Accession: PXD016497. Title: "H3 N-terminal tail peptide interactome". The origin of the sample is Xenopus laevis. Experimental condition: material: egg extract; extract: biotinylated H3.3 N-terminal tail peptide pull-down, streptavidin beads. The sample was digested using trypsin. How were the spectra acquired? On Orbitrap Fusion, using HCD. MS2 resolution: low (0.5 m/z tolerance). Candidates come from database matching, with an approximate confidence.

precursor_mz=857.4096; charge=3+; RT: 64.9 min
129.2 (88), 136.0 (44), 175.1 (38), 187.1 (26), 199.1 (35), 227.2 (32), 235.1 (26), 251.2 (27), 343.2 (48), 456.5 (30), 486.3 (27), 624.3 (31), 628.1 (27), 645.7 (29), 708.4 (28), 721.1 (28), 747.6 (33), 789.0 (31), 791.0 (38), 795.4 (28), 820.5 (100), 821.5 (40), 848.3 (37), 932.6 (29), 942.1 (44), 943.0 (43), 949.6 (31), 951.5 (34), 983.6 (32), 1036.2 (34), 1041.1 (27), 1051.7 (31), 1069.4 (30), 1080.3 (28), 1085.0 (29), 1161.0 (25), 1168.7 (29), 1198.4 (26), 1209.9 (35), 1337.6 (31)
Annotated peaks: 175.1 = y_1; 199.1 = b_2-H2O; 343.2 = y_3; 456.5 = y_4; 645.7 = b_14²⁺; 820.5 = y_8; 821.5 = y_8 M+1; 1041.1 = y_22²⁺; 1168.7 = y_25-H2O²⁺; 1198.4 = b_26²⁺; 1209.9 = y_12; 1337.6 = y_14
Potential peptides:
1. ESSADGADNMAALGASSSQPAPVLPAR - strong
Modifications: none
Molecular formula: C105H172N32O41S
Calculated monoisotopic mass: 2569.2078 Da
Precursor mass error: -0.3 ppm
Share of listed intensity explained: 33%